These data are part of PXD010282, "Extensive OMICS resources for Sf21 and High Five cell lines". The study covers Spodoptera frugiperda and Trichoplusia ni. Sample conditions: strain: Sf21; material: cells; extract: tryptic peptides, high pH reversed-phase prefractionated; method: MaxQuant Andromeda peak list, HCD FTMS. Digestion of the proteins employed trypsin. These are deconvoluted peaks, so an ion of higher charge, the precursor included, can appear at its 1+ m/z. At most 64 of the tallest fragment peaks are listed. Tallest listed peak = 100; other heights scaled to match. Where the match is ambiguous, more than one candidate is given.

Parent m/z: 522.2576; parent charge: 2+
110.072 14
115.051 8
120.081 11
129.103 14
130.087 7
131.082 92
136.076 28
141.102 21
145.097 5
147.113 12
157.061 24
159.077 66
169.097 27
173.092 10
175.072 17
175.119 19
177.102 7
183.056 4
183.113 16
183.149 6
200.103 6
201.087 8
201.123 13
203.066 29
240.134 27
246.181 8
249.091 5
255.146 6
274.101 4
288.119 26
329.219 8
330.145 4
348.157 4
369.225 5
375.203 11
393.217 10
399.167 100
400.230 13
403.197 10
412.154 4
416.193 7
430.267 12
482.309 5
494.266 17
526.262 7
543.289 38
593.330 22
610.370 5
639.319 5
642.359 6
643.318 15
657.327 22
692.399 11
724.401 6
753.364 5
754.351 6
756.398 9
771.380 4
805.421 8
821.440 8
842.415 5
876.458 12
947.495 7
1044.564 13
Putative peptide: SAEVYTM[+15.9949]VK
Reliability: 99%
Modified residues: oxidation on M7 | Theoretical neutral mass: 1042.5005 Da | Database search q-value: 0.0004 | Observed mass: 1042.501 Da
Annotated peaks:
* 147.11 = y1
* 246.18 = y2
* 393.22 = y3
* 494.27 = y4
* 657.33 = y5
* 756.40 = y6
* 159.08 = b2
* 288.12 = b3
* 129.10 = y1-H2O
* 130.09 = y1-NH3
* 329.22 = y3-CH4SO
* 375.20 = y3-H2O
* 430.27 = y4-CH4SO
* 593.33 = y5-CH4SO
* 639.32 = y5-H2O
* 692.40 = y6-CH4SO
* 821.44 = y7-CH4SO
* 131.08 = a2
* 348.16 = int TM[+15.9949]V
* 412.15 = int YTM[+15.9949]
* 136.08 = imm(Y)